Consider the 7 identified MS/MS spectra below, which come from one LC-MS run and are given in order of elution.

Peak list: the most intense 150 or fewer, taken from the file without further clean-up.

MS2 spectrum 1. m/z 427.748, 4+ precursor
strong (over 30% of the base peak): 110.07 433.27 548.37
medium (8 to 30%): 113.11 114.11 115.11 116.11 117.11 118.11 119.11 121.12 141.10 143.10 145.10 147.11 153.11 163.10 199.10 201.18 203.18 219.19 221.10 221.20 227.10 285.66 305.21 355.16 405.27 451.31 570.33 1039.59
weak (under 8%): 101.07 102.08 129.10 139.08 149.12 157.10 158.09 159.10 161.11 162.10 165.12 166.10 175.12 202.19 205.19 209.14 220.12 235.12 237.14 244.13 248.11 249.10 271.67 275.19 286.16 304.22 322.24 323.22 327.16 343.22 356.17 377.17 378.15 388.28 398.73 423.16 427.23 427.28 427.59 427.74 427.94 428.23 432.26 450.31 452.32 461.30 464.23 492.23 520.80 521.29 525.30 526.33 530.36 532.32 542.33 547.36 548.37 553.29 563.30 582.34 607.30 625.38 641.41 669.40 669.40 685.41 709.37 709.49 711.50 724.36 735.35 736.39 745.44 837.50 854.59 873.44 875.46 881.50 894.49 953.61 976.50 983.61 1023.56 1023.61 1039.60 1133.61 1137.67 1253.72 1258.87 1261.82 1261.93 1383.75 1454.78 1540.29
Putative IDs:
1. [+304.2054]-QHVPEQHPK[+304.2054] (secure)
Modifications: an iTRAQ 8-plex tag on the N-terminus and an iTRAQ 8-plex tag on K9
Elemental formula: C62[13C]14H122N22[15N]2O20
Source protein: Protein unc-45 homolog A (UNC45A, Q9H3U1)
Location: 618-626
Observed mass: 1706.963 Da
Order not shown by the fragments: P4-Q6
Peak labels:
y1 +K[+304.2054]	451.31
y2 +P	548.37
y3++ +H	343.22
y6 +PEQ	1039.59
b1 +[+304.2054]-Q	433.27
b2 +H	570.33
b2++	285.66
b3 +V	669.40
b6 +PEQ	1023.56
y2-H2O	530.36
y4-NH3++	398.73
a1	405.27
a2	542.33
a3	641.41
HV-CO internal	209.14
PE internal	227.10
HV internal	237.14
PEQ internal	355.16
immonium Q	101.07
immonium H	110.07
reporter ion	113.11
reporter ion	114.11
reporter ion	115.11
reporter ion	116.11
reporter ion	117.11
reporter ion	118.11
reporter ion	119.11
reporter ion	121.12
PEQ internal isotope	356.17
y1 isotope	452.32

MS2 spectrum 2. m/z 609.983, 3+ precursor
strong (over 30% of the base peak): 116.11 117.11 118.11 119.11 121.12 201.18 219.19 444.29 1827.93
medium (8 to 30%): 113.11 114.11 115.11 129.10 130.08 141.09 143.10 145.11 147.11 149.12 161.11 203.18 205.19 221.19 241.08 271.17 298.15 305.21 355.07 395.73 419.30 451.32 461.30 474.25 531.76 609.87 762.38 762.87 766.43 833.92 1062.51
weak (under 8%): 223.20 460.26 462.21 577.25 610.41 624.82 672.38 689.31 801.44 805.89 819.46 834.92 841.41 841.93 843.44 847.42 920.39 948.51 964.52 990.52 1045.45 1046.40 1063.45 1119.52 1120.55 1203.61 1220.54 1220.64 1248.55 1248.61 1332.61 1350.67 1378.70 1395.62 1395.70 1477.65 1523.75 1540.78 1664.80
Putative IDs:
1. [+304.2054]-RPMEEDGEEK[+304.2054] (probable)
Modifications: an iTRAQ 8-plex tag on the N-terminus and an iTRAQ 8-plex tag on K10
Elemental formula: C62[13C]14H126N20[15N]2O27S
Source protein: Interleukin enhancer-binding factor 3 (ILF3, Q12906)
Location: 372-381
Observed mass: 1826.927 Da
Order not shown by the fragments: R1-E5
Peak labels:
y1 +K[+304.2054]	451.32
y4 +GEE	766.43
b5++	474.25
b6 +D	1062.51
b6++	531.76
b7 +G	1119.52
b8 +E	1248.61
b9++ +E	689.31
b2-NH3++	271.17
b3-NH3	672.38
parent	1827.93
reporter ion	113.11
reporter ion	114.11
reporter ion	115.11
reporter ion	116.11
reporter ion	117.11
reporter ion	118.11
reporter ion	119.11
reporter ion	121.12

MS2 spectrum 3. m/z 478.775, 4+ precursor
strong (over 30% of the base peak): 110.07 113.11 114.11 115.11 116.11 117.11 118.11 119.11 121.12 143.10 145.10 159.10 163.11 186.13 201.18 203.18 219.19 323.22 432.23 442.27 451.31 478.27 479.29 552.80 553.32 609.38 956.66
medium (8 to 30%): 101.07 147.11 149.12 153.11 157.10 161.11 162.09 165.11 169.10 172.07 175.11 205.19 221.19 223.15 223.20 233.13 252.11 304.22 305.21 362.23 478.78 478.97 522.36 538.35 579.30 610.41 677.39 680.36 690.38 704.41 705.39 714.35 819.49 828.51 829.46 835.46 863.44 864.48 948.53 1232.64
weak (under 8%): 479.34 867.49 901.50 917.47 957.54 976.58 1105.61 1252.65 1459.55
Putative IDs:
1. [+304.2054]-RSEGELQQASAK[+304.2054] (secure)
Modifications: an iTRAQ 8-plex tag on the N-terminus and an iTRAQ 8-plex tag on K12
Elemental formula: C66[13C]14H138N24[15N]2O27
Source protein: Golgin subfamily A member 4 (GOLGA4, Q13439)
Location: 788-799
Observed mass: 1911.071 Da
Order not shown by the fragments: R1-E5, L6-Q7, S10-A11
Peak labels:
y1 +K[+304.2054]	451.31
y3 +SA	609.38
b5	863.44
b5++	432.23
b7++ +LQ	552.80
b8 +Q	1232.64
immonium Q	101.07
tag ion	305.21
reporter ion	113.11
reporter ion	114.11
reporter ion	115.11
reporter ion	116.11
reporter ion	117.11
reporter ion	118.11
reporter ion	119.11
reporter ion	121.12

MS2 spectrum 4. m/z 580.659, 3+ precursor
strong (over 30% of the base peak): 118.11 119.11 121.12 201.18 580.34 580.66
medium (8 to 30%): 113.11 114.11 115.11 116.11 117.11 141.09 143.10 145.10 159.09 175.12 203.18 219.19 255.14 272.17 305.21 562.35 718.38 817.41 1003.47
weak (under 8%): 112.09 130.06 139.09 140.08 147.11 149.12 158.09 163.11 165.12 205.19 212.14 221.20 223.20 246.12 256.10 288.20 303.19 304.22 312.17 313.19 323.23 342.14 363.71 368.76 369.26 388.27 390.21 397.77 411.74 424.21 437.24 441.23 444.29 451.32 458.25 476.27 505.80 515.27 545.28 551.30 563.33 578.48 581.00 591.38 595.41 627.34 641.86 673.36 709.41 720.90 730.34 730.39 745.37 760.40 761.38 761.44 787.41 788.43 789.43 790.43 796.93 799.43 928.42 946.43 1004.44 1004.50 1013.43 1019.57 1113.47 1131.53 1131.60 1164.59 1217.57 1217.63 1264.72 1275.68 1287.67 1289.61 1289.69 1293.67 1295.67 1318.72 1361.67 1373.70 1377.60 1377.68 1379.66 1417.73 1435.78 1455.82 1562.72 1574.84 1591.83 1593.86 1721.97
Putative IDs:
1. [+304.2054]-K[+304.2054]GESGQSWPR (secure)
Modifications: an iTRAQ 8-plex tag on the N-terminus and an iTRAQ 8-plex tag on K1
Elemental formula: C62[13C]14H122N22[15N]2O22
Source protein: Prostaglandin E synthase 3 (PTGES3, Q15185)
Location: 79-88
Observed mass: 1738.955 Da
Order not shown by the fragments: G5-Q6
Peak labels:
y1 +R	175.12
y2 +P	272.17
y3 +W	458.25
y4 +S	545.28
y7 +SGQ	817.41
y8 +E	946.43
y9 +G	1003.47
b1++ +[+304.2054]-K[+304.2054]	369.26
b2++ +G	397.77
b4++ +ES	505.80
b7++ +GQS	641.86
y1-NH3	158.09
y2-NH3	255.14
y3-NH3	441.23
y8-H2O	928.42
b7-H2O	1264.72
parent+++	580.66
immonium R-NH3	112.09
immonium W	159.09
tag ion	305.21
reporter ion	113.11
reporter ion	114.11
reporter ion	115.11
reporter ion	116.11
reporter ion	117.11
reporter ion	118.11
reporter ion	119.11
reporter ion	121.12
parent+++ isotope	581.00

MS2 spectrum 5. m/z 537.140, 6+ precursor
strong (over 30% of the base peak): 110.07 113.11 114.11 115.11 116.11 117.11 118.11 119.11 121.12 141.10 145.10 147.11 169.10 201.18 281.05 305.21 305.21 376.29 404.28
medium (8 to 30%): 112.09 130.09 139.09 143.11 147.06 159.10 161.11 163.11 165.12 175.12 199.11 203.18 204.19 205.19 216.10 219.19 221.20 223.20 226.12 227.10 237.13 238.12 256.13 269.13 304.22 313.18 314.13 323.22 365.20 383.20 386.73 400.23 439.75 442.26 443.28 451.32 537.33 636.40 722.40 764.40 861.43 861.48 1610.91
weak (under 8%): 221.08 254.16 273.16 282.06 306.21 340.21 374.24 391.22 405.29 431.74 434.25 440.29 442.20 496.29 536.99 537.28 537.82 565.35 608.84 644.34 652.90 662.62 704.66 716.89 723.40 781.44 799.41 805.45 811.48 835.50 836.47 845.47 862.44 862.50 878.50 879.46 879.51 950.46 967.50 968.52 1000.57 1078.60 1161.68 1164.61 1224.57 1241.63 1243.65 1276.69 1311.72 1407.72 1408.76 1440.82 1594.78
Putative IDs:
1. [+304.2054]-VPASQPRPESK[+304.2054]PESQIPPQRPQR (probable)
Modifications: an iTRAQ 8-plex tag on the N-terminus and an iTRAQ 8-plex tag on K11
Elemental formula: C126[13C]14H233N43[15N]2O41
Source protein: Ras GTPase-activating protein-binding protein 1 (G3BP1, Q13283)
Location: 277-299
Observed mass: 3216.796 Da
Order not shown by the fragments: P2-K11, P12-Q15, Q19-R20, P21-Q22
Peak labels:
y1 +R	175.12
y3 +PQ	400.23
y6 +PQR	781.44
y7 +P	878.50
y7++	439.75
y8++ +I	496.29
y12++	716.89
b1 +[+304.2054]-V	404.28
b18+++	845.47
y3-NH3	383.20
y7-NH3	861.48
b16-H2O++	1161.68
a1	376.29
immonium R-NH3	112.09
tag ion	305.21
reporter ion	113.11
reporter ion	114.11
reporter ion	115.11
reporter ion	116.11
reporter ion	117.11
reporter ion	118.11
reporter ion	119.11
reporter ion	121.12
b1 isotope	405.29

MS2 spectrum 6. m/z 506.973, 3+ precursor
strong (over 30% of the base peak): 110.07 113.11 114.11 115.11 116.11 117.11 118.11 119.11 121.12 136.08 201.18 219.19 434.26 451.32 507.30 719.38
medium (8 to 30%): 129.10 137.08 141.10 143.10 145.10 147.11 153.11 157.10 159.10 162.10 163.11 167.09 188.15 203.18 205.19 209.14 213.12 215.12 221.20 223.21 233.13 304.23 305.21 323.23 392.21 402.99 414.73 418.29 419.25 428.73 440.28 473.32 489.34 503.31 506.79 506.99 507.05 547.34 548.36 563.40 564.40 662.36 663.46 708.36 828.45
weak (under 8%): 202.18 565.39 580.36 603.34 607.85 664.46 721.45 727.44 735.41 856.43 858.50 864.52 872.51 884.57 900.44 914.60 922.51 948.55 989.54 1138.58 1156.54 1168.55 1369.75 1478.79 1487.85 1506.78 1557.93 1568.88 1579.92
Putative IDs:
1. [+304.2054]-ELDGHVLK[+304.2054] (secure)
Modifications: an iTRAQ 8-plex tag on the N-terminus and an iTRAQ 8-plex tag on K8
Elemental formula: C54[13C]14H115N17[15N]2O19
Observed mass: 1517.897 Da
Order not shown by the fragments: none
Peak labels:
y1 +K[+304.2054]	451.32
y2 +L	564.40
y3 +V	663.46
b1 +[+304.2054]-E	434.26
b2 +L	547.34
b3 +D	662.36
b4 +G	719.38
b5 +H	856.43
b5++	428.73
a5	828.45
immonium H	110.07
reporter ion	113.11
reporter ion	114.11
reporter ion	115.11
reporter ion	116.11
reporter ion	117.11
reporter ion	118.11
reporter ion	119.11
reporter ion	121.12
y3 isotope	664.46

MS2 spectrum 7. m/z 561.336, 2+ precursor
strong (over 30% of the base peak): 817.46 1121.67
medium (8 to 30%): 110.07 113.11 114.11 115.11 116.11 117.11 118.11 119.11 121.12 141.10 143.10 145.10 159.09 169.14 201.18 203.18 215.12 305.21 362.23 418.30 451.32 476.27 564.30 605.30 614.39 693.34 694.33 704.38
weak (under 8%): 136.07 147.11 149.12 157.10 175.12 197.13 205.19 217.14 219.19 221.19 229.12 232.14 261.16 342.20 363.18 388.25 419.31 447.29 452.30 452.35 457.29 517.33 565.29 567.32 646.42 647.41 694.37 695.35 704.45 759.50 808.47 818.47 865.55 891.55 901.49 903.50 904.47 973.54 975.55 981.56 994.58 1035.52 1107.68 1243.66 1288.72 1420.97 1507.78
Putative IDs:
1. [+304.2054]-IVELMGR (secure)
Modifications: an iTRAQ 8-plex tag on the N-terminus
Elemental formula: C42[13C]7H88N13[15N]O13S
Source protein: Glycerol-3-phosphate dehydrogenase, mitochondrial (GPD2, P43304)
Location: 573-579
Observed mass: 1120.657 Da
Order not shown by the fragments: none
Peak labels:
y1 +R	175.12
y2 +G	232.14
y3 +M	363.18
y4 +L	476.27
y5 +E	605.30
y6 +V	704.38
b1 +[+304.2054]-I	418.30
b4 +VEL	759.50
parent	1121.67
reporter ion	113.11
reporter ion	114.11
reporter ion	115.11
reporter ion	116.11
reporter ion	117.11
reporter ion	118.11
reporter ion	119.11
reporter ion	121.12

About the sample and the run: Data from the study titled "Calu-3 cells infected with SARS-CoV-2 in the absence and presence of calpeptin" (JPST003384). This one is from Homo sapiens. Enzyme used for proteolysis: trypsin. Instrument = TripleTOF 5600.